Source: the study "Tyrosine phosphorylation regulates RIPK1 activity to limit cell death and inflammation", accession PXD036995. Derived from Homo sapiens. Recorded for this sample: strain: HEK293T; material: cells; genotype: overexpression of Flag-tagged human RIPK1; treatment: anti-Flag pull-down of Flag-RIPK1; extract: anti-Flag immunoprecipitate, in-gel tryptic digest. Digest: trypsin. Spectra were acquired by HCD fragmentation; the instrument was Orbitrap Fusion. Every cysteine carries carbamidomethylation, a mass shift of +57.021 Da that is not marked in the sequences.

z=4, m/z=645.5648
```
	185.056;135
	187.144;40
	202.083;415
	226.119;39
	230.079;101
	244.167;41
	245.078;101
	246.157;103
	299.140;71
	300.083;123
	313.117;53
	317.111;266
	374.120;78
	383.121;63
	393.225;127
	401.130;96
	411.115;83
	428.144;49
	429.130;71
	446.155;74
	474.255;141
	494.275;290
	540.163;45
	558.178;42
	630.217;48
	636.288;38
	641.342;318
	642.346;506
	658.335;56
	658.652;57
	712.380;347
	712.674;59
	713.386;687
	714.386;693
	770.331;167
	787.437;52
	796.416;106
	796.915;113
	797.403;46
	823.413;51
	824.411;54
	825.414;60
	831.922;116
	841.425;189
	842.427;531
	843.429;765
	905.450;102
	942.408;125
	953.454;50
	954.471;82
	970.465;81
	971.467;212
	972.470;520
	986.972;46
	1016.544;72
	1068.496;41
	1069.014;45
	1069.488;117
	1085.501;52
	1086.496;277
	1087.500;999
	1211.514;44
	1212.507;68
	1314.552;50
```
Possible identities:
- N[+0.9840]GGTLYYM[+15.9949]APEHLNDVNAKPTEK - more likely than not
Measured neutral mass: 2578.230 Da
Fragment ions:
```
	185.056;135 none
	187.144;40 none
	202.083;415 a3
	226.119;39 none
	230.079;101 b3
	244.167;41 none
	245.078;101 none
	246.157;103 none
	299.140;71 none
	300.083;123 none
	313.117;53 b4-H2O
	317.111;266 none
	374.120;78 none
	383.121;63 none
	393.225;127 none
	401.130;96 none
	411.115;83 none
	428.144;49 none
	429.130;71 none
	446.155;74 none
	474.255;141 y4
	494.275;290 none
	540.163;45 none
	558.178;42 none
	630.217;48 none
	636.288;38 none
	641.342;318 none
	642.346;506 none
	658.335;56 none
	658.652;57 none
	712.380;347 none
	712.674;59 y18^3
	713.386;687 none
	714.386;693 none
	770.331;167 b7
	787.437;52 y7
	796.416;106 y14^2
	796.915;113 y14^2 13C
	797.403;46 none
	823.413;51 y15-NH3^2
	824.411;54 none
	825.414;60 none
	831.922;116 y15^2
	841.425;189 none
	842.427;531 none
	843.429;765 none
	905.450;102 y16^2
	942.408;125 none
	953.454;50 none
	954.471;82 none
	970.465;81 none
	971.467;212 none
	972.470;520 none
	986.972;46 y17^2
	1016.544;72 none
	1068.496;41 y18^2
	1069.014;45 none
	1069.488;117 none
	1085.501;52 none
	1086.496;277 none
	1087.500;999 none
	1211.514;44 none
	1212.507;68 none
	1314.552;50 none
```